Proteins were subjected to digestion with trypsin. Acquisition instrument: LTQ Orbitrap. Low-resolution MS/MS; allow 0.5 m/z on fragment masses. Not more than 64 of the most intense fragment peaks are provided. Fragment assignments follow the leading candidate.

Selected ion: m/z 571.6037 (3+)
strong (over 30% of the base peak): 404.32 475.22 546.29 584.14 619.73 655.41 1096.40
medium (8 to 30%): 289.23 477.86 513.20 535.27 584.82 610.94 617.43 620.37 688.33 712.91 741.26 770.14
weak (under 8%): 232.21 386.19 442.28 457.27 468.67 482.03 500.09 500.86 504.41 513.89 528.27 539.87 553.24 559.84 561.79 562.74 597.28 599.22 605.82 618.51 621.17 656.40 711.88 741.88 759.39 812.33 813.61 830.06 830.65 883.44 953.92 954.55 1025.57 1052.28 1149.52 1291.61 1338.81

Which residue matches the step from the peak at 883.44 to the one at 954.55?
Peak-to-peak difference 71.11; matches alanine (A), residue mass 71.04.

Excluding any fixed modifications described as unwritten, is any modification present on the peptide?
No, none to report.

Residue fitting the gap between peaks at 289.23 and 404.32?
The interval measures 115.09 and matches aspartate (D), residue mass 115.03.

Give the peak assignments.
y(2) +GR 232.21; y(3) +G 289.23; y(4) +D 404.32; y(5) +A 475.22; y(6) +A 546.29; y(7) +A 617.43; y(8) +A 688.33; y(9) +A 759.39; b(7) 597.28; b(10) +SGA 812.33; b(11) +A 883.44; b(12) +A 954.55; b(13) +A 1025.57; b(13) 2+ 513.20; b(14) +A 1096.40; b(15) 2+ +A 584.14; b(16) 2+ +A 619.73; b(17) 2+ +A 655.41; b(20) 2+ +DGG 770.14; y(4)-H2O 386.19; y(5)-H2O 457.27; y(6)-H2O 528.27; y(7)-H2O 599.22; b(13)-H2O 2+ 504.41; b(14)-H2O 2+ 539.87; b(16)-H2O 2+ 610.94; b(17)-H2O 1291.61; b(12) 2+ or y(12)-H2O 2+ 477.86; b(18) 2+ or y(18)-H2O 2+ 712.91; b(9) or b(19) 2+ 741.26; y(7) iso1 618.51

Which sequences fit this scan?
GRGPGGDSGAAAAAAAADGGR
Assignment confidence: 85%
Alternatives: GPGGESGGAAAAAAAAAADGGR (10%)
The evidence is split between these peptides.

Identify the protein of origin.
Major ampullate spidroin 3B variant 1 (MaSp3B1, A0A8X6WL15), residues 1592 to 1612.